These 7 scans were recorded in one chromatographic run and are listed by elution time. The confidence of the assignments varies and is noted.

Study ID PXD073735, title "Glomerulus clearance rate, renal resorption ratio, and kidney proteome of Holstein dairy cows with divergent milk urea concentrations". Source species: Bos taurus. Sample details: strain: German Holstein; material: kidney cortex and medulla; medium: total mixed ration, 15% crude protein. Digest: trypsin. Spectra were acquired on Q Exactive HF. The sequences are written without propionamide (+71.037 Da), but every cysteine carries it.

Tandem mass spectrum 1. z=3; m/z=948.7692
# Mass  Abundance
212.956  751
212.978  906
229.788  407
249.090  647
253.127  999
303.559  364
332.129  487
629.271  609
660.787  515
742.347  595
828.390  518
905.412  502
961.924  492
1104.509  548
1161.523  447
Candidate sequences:
1) M(+15.99)TTASSPHNPQSTVDLGAQYITCTPH - 0.90
Annotation:
  253.127 y2
  249.090 b2
  629.271 y5
  742.347 y6
  1104.509 y9
  905.412 y7
  961.924 b19-NH3²⁺
  332.129 b3-H2O
  1161.523 y10

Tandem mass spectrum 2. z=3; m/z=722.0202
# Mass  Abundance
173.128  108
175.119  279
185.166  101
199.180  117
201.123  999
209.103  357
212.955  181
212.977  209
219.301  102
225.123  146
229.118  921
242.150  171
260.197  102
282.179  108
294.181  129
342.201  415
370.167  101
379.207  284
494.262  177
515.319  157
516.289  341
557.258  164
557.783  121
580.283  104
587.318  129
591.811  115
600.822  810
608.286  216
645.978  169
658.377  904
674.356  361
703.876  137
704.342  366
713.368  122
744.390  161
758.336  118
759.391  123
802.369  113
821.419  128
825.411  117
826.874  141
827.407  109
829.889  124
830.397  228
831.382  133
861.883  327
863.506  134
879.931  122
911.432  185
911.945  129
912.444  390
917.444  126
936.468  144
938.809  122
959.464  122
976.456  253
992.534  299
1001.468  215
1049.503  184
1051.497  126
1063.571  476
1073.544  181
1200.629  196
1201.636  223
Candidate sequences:
1) DLLVAHNTWHSYQYM(+15.99)LR via the M+1 peak - 0.75
2) something else - 0.25
Annotation:
  201.123 a2
  229.118 b2
  342.201 b3
  861.883 y13²⁺
  175.119 y1
  976.456 y7
  830.397 y13-CH4SO²⁺+i
  911.432 y14²⁺
  557.258 y8²⁺
  829.889 y13-CH4SO²⁺
  959.464 y15-NH3²⁺

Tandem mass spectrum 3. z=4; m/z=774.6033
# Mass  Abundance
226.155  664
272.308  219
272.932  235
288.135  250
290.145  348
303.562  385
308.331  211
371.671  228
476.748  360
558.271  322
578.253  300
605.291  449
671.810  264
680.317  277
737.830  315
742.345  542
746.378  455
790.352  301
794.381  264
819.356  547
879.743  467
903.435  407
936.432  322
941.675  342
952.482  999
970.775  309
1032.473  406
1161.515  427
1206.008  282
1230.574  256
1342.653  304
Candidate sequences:
1) WTTAPKPTM(+15.99)ADELYDQ(+0.98)DYPIHSVEDR - 0.85
2) something else - 0.15
Annotation:
  952.482 y8
  226.155 internal-PK
  819.356 y13²⁺
  742.345 y6
  605.291 y5
  1032.473 prec³⁺
  476.748 y8²⁺
  290.145 y2
  558.271 y9²⁺
  737.830 y12²⁺
  1206.008 y20²⁺
  680.317 y11²⁺
  671.810 y11-NH3²⁺
  1230.574 y10
  288.135 b2
  371.671 y6²⁺

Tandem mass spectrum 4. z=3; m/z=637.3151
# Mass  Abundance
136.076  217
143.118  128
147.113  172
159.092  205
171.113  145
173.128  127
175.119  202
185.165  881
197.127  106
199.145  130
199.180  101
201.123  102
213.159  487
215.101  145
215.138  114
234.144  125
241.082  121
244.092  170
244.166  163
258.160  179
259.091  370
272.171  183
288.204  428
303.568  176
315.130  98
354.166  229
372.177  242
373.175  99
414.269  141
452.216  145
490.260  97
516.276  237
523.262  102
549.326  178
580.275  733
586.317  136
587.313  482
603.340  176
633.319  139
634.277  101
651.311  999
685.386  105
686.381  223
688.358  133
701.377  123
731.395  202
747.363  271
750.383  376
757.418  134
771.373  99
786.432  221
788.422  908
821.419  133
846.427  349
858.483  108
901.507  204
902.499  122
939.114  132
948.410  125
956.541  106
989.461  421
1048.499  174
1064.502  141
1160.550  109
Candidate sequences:
1) IVFDSANVDQAVAGAM(+15.99)ASK - 0.99
Annotation:
  651.311 y7
  185.165 a2
  580.275 y6
  213.159 b2
  587.313 y7-CH4SO
  750.383 y8
  846.427 b8
  747.363 b7
  516.276 y6-CH4SO
  686.381 y8-CH4SO
  147.113 y1
  452.216 y4
  1064.502 y11
  633.319 b6
  757.418 y9-CH4SO
  821.419 y9
  234.144 y2
  1160.550 b11
  523.262 y5
  634.277 y7-NH3
  315.130 internal-DQA

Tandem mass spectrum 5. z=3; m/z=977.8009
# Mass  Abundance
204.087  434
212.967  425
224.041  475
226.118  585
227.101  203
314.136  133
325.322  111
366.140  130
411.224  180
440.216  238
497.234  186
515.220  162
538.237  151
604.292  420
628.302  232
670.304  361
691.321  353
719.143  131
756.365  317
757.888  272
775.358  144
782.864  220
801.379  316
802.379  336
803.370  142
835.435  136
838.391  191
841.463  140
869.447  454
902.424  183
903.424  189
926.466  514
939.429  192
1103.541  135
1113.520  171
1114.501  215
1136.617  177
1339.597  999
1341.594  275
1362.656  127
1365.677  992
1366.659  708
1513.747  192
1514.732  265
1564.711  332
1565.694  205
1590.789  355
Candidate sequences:
1) RNEDLQLGPLGGDPQPESSTFSPTDSGK via the M+2 peak - 0.90
Annotation:
  1339.597 y13
  1365.677 b13
  226.118 internal-PQ
  926.466 b8
  869.447 b7
  604.292 y6
  670.304 y13²⁺
  1590.789 b15
  691.321 y7
  1564.711 y15
  756.365 b6
  440.216 internal-PLGGD
  628.302 b5
  782.864 y15²⁺
  227.101 internal-PE
  939.429 y9
  838.391 y8
  1136.617 b10
  1113.520 y11
  515.220 b4
  314.136 internal-PES

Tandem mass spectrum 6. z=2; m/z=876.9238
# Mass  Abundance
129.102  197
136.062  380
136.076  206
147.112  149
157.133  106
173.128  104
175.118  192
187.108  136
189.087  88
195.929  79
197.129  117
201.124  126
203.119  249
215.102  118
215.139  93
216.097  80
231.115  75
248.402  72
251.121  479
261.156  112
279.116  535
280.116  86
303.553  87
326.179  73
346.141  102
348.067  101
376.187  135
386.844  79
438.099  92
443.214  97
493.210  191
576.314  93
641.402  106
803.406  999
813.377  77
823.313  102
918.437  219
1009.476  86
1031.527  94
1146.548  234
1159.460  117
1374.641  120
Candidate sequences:
1) FMVDIDLDPGCTLNK via the M+1 peak - 0.99
Annotation:
  803.406 y7
  279.116 b2
  251.121 a2
  1146.548 y10
  918.437 y8
  129.102 y1-H2O
  493.210 b4
  147.112 y1
  187.108 internal-VD-CO
  1374.641 y12
  215.102 internal-VD
  197.129 internal-TL-H2O
  261.156 y2
  346.141 internal-MVD
  443.214 internal-VDID
  1031.527 y9
  215.139 internal-TL
  231.115 internal-MV

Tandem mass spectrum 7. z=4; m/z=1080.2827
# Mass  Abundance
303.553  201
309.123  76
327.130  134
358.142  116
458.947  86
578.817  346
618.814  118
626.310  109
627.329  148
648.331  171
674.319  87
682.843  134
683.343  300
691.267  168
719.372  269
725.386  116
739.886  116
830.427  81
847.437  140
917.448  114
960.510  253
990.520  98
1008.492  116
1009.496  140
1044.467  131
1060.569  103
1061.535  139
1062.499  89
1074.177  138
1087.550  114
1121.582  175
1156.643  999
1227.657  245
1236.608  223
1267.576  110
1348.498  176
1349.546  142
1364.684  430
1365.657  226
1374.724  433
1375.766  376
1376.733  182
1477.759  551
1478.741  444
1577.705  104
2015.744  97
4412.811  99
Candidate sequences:
1) ESQSVIHNLLDQIPEMFADSNENETVFAPVIQAGMEALK via the M+3 peak - 0.80
2) something else - 0.20
Annotation:
  1156.643 y11
  1477.759 b13
  1374.724 y13
  1364.684 b12
  578.817 y11²⁺
  683.343 b12²⁺+i
  719.372 y7
  960.510 y9
  1227.657 y12
  1236.608 b11
  1121.582 b10
  648.331 y6
  691.267 internal-PEMFAD
  1009.496 b9+i
  847.437 y8
  682.843 b12²⁺
  327.130 b3-H2O
  618.814 b11²⁺
  358.142 internal-PEM
  1008.492 b9
  626.310 b6-H2O
  674.319 b12-NH3²⁺